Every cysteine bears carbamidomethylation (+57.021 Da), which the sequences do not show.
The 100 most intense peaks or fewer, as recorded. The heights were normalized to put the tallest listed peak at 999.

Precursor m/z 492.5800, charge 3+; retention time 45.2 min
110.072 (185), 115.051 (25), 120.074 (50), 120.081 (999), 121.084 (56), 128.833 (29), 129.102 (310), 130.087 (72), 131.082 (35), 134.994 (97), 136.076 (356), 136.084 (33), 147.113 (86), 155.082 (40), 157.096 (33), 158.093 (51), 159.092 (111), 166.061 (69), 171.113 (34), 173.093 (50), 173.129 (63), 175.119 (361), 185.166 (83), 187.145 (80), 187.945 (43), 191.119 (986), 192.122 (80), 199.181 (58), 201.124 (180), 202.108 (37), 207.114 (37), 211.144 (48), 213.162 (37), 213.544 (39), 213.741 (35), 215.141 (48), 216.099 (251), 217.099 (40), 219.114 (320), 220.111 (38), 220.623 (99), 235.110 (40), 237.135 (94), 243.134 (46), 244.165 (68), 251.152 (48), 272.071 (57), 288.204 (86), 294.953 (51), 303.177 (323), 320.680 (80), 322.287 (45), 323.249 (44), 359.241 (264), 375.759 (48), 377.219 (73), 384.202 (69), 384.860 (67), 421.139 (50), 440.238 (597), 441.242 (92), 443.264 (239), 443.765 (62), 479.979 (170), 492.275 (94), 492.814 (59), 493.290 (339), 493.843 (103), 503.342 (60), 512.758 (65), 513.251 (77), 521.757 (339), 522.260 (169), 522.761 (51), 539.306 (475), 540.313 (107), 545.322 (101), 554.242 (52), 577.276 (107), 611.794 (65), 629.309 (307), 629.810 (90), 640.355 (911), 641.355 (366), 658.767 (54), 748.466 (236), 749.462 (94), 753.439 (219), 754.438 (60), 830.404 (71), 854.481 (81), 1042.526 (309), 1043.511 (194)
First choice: AFSDSSQLTVHQR (0.99)
PTMs: none
Formula: C62H98N20O22
Precursor mass error: +1.2 ppm
Share of listed intensity explained: 56%
Cleavages seen: 7 of 12
Organism: Homo sapiens
Measured neutral mass: 1474.718 Da
Order taken from the database: A1-F2, S3-Q7
Peak labels: 175.119 is y1 +R | 303.177 is y2 +Q | 440.238 is y3 +H | 220.623 is y3++ | 539.306 is y4 +V | 640.355 is y5 +T | 320.680 is y5++ | 753.439 is y6 +L | 377.219 is y6++ | 629.309 is y11++ | 219.114 is b2 +AF | 158.093 is y1-NH3 | 191.119 is a2 | 173.129 is TV-CO internal | 187.145 is LT-CO internal | 201.124 is TV internal | 207.114 is FS-CO internal | 215.141 is LT internal | 216.099 is SQ internal | 217.099 is FS-H2O internal | 235.110 is FS internal | 237.135 is VH internal | 110.072 is immonium H | 120.081 is immonium F | 121.084 is immonium F M+1 | 192.122 is a2 M+1 | 441.242 is y3 M+1 | 540.313 is y4 M+1 | 629.810 is y11++ M+1 | 641.355 is y5 M+1 | 754.438 is y6 M+1

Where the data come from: The sample material stems from Homo sapiens. The protease used was trypsin. Fragmentation type: HCD.